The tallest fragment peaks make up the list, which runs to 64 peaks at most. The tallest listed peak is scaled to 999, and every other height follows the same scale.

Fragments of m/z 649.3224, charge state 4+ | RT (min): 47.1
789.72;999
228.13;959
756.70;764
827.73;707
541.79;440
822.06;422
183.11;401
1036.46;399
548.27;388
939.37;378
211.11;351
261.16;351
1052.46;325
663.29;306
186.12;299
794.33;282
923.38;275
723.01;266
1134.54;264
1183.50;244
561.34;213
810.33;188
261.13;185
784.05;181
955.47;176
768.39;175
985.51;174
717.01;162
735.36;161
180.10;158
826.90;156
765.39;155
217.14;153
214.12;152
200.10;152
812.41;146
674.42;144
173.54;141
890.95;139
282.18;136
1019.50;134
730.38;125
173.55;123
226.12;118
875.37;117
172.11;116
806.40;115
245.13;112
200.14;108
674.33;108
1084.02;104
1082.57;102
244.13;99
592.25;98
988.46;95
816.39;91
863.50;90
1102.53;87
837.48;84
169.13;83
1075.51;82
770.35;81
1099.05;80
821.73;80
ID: VNVVEQEKIDKLM(ox)IEM(ox)DGTENK
Estimated probability: 90%
Mods: oxidation on M13 and oxidation on M16; Chemical formula: C108H184N28O41S2; Calculated mass: 2593.2615 Da; Intensity explained: 19%; Backbone bonds with an ion: 7 of 21; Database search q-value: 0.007; Neutral mass: 2593.260 Da; Order not shown by the fragments: V1-N2, V3-M13, G18-E20, N21-K22
Peak assignments:
789.72;999 (?)
228.13;959 (?)
756.70;764 (?)
827.73;707 (?)
541.79;440 (?)
822.06;422 (?)
183.11;401 (?)
1036.46;399 (?)
548.27;388 (y5)
939.37;378 (y8)
211.11;351 (?)
261.16;351 (y2)
1052.46;325 (y9)
663.29;306 (y6)
186.12;299 (a2)
794.33;282 (?)
923.38;275 (?)
723.01;266 (?)
1134.54;264 (?)
1183.50;244 (?)
561.34;213 (?)
810.33;188 (y7)
261.13;185 (?)
784.05;181 (?)
955.47;176 (?)
768.39;175 (?)
985.51;174 (?)
717.01;162 (?)
735.36;161 (?)
180.10;158 (?)
826.90;156 (?)
765.39;155 (?)
217.14;153 (?)
214.12;152 (b2)
200.10;152 (?)
812.41;146 (?)
674.42;144 (?)
173.54;141 (?)
890.95;139 (?)
282.18;136 (?)
1019.50;134 (?)
730.38;125 (?)
173.55;123 (?)
226.12;118 (?)
875.37;117 (y8-64)
172.11;116 (?)
806.40;115 (?)
245.13;112 (?)
200.14;108 (?)
674.33;108 (?)
1084.02;104 (?)
1082.57;102 (?)
244.13;99 (y2-17)
592.25;98 (?)
988.46;95 (y9-64)
816.39;91 (?)
863.50;90 (?)
1102.53;87 (?)
837.48;84 (?)
169.13;83 (?)
1075.51;82 (?)
770.35;81 (?)
1099.05;80 (?)
821.73;80 (?)

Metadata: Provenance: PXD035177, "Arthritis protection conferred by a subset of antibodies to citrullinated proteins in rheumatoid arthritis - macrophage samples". Sample from Mus musculus. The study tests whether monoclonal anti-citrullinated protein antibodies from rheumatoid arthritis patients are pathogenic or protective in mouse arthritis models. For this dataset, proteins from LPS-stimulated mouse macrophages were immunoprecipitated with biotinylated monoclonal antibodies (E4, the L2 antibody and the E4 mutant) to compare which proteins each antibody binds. Conditions of this sample: material: macrophage protein extract; treatment: LPS stimulation overnight; dose: 500 ng/ml LPS; extract: immunoprecipitation with biotinylated monoclonal antibody. Proteins were proteolysed with trypsin. Acquisition: HCD on Orbitrap Fusion Lumos.